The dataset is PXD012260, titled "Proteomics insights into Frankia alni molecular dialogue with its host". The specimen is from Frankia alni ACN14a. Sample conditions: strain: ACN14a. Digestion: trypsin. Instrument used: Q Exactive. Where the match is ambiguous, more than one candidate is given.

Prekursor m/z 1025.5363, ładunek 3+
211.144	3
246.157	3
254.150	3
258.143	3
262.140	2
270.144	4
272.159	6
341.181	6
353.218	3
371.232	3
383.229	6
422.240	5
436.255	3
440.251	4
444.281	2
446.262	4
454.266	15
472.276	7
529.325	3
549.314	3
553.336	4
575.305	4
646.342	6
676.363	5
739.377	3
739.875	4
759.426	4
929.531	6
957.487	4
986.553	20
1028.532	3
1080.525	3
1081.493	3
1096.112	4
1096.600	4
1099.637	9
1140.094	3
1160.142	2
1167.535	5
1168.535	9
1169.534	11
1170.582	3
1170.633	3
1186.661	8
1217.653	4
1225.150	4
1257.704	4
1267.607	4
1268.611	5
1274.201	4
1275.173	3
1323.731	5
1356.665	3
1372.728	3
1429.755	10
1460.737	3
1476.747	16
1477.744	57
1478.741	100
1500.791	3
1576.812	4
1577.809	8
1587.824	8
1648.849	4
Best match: EVETKEQIASTASISAGDSAIGGLIAEALDK (90%)
Modifications: none; Molecular formula: C130H220N34O51; Mass error: +6.6 ppm; Share of listed intensity explained: 22%; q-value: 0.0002
What each peak is:
262.14 → y2
446.26 → y4
575.31 → y5
646.34 → y6
759.43 → y7
929.53 → y9
986.55 → y10
1099.64 → y11
1257.70 → y13
1372.73 → y14
1429.76 → y15
1500.79 → y16
1587.82 → y17
957.49 → b8
1028.53 → b9
1356.67 → b13-H2O
254.15 → IAS-H2O internal
272.16 → IAS internal
Probably co-isolated: SISLAVPLVSSAMDTVTEAR/2 at m/z 1024.04, with y2 246.16, b5 472.28, y6 676.36, y11 1167.54, y14 1476.75